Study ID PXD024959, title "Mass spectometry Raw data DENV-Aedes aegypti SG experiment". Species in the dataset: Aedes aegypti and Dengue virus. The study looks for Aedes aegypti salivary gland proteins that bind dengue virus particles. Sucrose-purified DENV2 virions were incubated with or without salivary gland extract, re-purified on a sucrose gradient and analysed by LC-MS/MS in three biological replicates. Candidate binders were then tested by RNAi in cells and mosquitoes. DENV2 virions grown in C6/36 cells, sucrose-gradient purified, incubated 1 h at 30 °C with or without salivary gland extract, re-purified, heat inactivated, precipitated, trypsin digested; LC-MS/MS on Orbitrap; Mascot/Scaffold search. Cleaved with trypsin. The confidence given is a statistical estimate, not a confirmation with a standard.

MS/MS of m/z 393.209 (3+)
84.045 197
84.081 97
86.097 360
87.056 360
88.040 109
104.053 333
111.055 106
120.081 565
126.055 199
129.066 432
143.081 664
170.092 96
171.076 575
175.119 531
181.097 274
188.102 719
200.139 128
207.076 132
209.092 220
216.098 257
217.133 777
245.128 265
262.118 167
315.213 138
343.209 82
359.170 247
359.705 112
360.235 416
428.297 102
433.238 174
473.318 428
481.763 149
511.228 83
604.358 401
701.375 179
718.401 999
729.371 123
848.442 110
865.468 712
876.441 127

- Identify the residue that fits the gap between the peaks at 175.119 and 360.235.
  gap=185.116; residue=lysine (K) with carbamidomethylation; residue mass=185.116

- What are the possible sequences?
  {"NTPFNMLK(+57.02)R": "90%"}

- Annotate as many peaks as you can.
  86.097,Imm-L/I
87.056,a1
104.053,Imm-M
120.081,Imm-F
175.119,y1
188.102,a2
216.098,b2
217.133,PF-CO internal
245.128,PF internal
262.118,FN internal
343.209,y2-NH3
359.170,PFN internal
359.705,y5++
360.235,y2
433.238,y6++
473.318,y3
481.763,y7++
604.358,y4
701.375,y5-NH3
718.401,y5
848.442,y6-NH3
865.468,y6